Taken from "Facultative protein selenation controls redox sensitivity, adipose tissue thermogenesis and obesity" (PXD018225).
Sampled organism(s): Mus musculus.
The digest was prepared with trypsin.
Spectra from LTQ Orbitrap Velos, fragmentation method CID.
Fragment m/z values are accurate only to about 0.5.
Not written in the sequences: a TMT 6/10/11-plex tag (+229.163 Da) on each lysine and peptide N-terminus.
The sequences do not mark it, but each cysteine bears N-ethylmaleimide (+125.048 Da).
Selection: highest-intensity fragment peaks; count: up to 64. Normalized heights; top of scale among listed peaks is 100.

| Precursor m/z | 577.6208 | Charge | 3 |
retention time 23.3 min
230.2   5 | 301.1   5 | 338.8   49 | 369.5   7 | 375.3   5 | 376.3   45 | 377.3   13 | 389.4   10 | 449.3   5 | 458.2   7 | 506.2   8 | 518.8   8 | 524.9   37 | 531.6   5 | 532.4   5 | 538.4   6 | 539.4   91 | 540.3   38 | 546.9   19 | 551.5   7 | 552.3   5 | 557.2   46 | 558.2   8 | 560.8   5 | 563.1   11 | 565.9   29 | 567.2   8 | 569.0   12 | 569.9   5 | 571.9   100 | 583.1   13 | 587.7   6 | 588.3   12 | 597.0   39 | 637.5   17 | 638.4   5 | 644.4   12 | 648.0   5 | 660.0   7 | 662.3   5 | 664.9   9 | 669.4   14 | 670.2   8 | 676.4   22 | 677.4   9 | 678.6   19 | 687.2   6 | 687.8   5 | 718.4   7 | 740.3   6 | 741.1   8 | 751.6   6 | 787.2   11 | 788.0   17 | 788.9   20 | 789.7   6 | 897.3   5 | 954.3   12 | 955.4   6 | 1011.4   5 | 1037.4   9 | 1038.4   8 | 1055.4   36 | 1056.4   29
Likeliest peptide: CPNCGTHYK
Match confidence: 0.99
Modified residues: only the fixed ones
Intensity explained: 57%
Bond coverage: 6 of 8
Precursor neutral mass: 1729.841 Da
Peak annotations: 338.8: y3++ | 376.3: y1+ | 377.3: y1+ M+1 | 389.4: y4++ | 449.3: b4++ | 458.2: b1+ | 539.4: y2+ | 540.3: y2+ M+1 | 571.9: p-H2O+++ | 597.0: b7++ | 637.5: y8++ | 669.4: b3+ or b8-H2O++ | 676.4: y3+ | 677.4: y3+ M+1 | 678.6: b8++ | 897.3: b4+ | 954.3: b5+ | 955.4: b5+ M+1 | 1037.4: b6-H2O+ | 1055.4: b6+ | 1056.4: b6+ M+1